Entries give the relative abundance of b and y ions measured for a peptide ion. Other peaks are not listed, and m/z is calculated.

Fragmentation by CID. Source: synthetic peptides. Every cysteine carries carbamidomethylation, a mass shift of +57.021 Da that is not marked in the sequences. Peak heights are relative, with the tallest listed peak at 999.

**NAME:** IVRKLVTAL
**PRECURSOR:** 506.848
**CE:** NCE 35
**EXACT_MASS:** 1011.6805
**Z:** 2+
mz	Relative	annotation
203.139	164	y(2)
213.160	131	b(2)
249.182	1	b(4)²⁺
304.187	100	y(3)
305.724	21	b(5)²⁺
355.258	177	b(6)²⁺
369.261	164	b(3)
400.771	39	y(7)²⁺
403.255	47	y(4)
405.782	380	b(7)²⁺
441.300	809	b(8)²⁺
450.305	956	y(8)²⁺
516.339	6	y(5)
610.440	312	b(5)
644.434	52	y(6)
709.508	999	b(6)
800.535	95	y(7)
810.556	164	b(7)
881.593	73	b(8)
899.604	29	y(8)
END

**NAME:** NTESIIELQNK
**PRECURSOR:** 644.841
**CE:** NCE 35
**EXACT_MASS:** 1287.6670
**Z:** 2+
mz	Relative	annotation
216.098	155	b(2)
261.156	112	y(2)
316.174	3	y(5)²⁺
345.140	65	b(3)
389.214	233	y(3)
429.258	5	y(7)²⁺
432.173	91	b(4)
502.298	400	y(4)
537.295	34	y(9)²⁺
545.257	178	b(5)
587.819	107	y(10)²⁺
631.341	615	y(5)
658.341	156	b(6)
744.425	999	y(6)
787.383	172	b(7)
857.509	225	y(7)
900.467	223	b(8)
944.541	519	y(8)
1028.526	155	b(9)
1073.584	316	y(9)
1142.569	68	b(10)
1174.631	6	y(10)
END

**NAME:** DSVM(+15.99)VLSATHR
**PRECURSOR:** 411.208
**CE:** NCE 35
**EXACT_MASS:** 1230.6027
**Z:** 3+
mz	Relative	annotation
175.119	95	y(1)
203.066	87	b(2)
207.116	11	y(3)²⁺
242.635	15	y(4)²⁺
286.151	108	y(5)²⁺
302.135	21	b(3)
312.178	29	y(2)
342.693	128	y(6)²⁺
392.227	223	y(7)²⁺
413.226	6	y(3)
449.170	18	b(4)
465.745	999	y(8)²⁺
484.263	52	y(4)
515.279	770	y(9)²⁺
529.253	16	b(10)²⁺
548.238	42	b(5)
558.795	52	y(10)²⁺
571.295	77	y(5)
661.323	11	b(6)
684.379	16	y(6)
748.355	3	b(7)
783.447	7	y(7)
819.392	1	b(8)
1029.551	1	y(9)
END

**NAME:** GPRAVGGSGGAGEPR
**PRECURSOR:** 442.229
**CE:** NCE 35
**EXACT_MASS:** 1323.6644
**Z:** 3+
mz	Relative	annotation
136.589	1	y(2)²⁺
155.081	1	b(2)
156.095	1	b(3)²⁺
175.119	8	y(1)
201.111	4	y(3)²⁺
229.622	4	y(4)²⁺
241.148	7	b(5)²⁺
265.140	81	y(5)²⁺
269.658	1	b(6)²⁺
272.172	294	y(2)
293.651	88	y(6)²⁺
298.169	8	b(7)²⁺
311.183	4	b(3)
322.162	148	y(7)²⁺
341.685	40	b(8)²⁺
365.678	41	y(8)²⁺
370.196	120	b(9)²⁺
382.220	7	b(4)
394.188	15	y(9)²⁺
398.707	209	b(10)²⁺
401.214	93	y(3)
422.699	38	y(10)²⁺
434.225	532	b(11)²⁺
458.236	999	y(4)
462.736	68	b(12)²⁺
472.233	2	y(11)²⁺
481.288	38	b(5)
507.752	6	y(12)²⁺
527.257	215	b(13)²⁺
529.273	193	y(5)
538.310	37	b(6)
575.784	5	b(14)²⁺
586.294	205	y(6)
595.331	44	b(7)
634.329	1	y(14)²⁺
643.316	74	y(7)
682.363	98	b(8)
730.348	3	y(8)
739.385	70	b(9)
787.369	1	y(9)
796.406	46	b(10)
844.391	2	y(10)
867.443	3	b(11)
924.465	1	b(12)
1053.507	1	b(13)
END

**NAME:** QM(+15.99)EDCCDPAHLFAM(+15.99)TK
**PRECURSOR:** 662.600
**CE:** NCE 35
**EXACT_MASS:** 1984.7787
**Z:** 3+
mz	Relative	annotation
248.160	8	y(2)
276.101	24	b(2)
307.154	10	y(5)²⁺
395.196	16	y(3)
405.144	21	b(3)
432.226	139	y(7)²⁺
466.233	33	y(4)
467.744	18	y(8)²⁺
516.271	999	y(9)²⁺
520.171	96	b(4)
573.784	323	y(10)²⁺
613.301	147	y(5)
630.708	89	b(10)²⁺
653.800	513	y(11)²⁺
680.201	27	b(5)
687.250	8	b(11)²⁺
726.385	111	y(6)
733.815	650	y(12)²⁺
760.784	13	b(12)²⁺
791.328	524	y(13)²⁺
796.302	3	b(13)²⁺
855.850	677	y(14)²⁺
863.444	40	y(7)
920.344	42	b(15)²⁺
934.482	11	y(8)
955.259	71	b(7)
1031.534	28	y(9)
1146.561	9	y(10)
1306.592	4	y(11)
END